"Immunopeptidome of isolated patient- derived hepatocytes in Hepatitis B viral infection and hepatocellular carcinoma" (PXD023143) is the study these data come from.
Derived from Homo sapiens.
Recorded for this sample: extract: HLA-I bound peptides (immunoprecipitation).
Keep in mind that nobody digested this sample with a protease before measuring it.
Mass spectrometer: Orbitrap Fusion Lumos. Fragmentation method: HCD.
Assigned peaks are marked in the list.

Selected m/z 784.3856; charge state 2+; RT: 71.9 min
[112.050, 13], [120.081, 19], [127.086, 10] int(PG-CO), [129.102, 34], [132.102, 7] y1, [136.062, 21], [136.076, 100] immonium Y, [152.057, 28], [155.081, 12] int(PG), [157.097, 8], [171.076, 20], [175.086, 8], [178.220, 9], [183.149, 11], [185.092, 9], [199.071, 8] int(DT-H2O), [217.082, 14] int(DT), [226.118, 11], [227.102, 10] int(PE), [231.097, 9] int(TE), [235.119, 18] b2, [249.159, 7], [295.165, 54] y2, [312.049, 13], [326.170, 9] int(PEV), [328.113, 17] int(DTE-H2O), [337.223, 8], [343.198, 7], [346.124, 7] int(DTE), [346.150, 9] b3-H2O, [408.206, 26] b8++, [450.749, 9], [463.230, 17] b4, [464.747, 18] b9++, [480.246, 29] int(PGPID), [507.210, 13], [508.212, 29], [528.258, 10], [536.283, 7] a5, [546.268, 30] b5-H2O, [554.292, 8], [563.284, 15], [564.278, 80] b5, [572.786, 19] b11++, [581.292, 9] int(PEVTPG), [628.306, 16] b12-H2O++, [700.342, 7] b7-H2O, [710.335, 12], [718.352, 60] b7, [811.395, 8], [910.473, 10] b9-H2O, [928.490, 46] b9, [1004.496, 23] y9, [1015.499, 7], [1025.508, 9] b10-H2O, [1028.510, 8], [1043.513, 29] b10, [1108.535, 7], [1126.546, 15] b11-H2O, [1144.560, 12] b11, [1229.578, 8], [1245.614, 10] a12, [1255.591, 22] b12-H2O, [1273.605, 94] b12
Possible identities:
1) HPEVTPGPIDTEYL, probability 0.99
Mods: none
Molecular formula: C71H106N16O24
Calculated mass: 1566.7566 Da
Intensity explained: 71%
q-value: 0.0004
Organism: Homo sapiens
Measured neutral mass: 1566.757 Da
Residues whose order the peaks leave open: H1-P2, E3-V4, P6-G7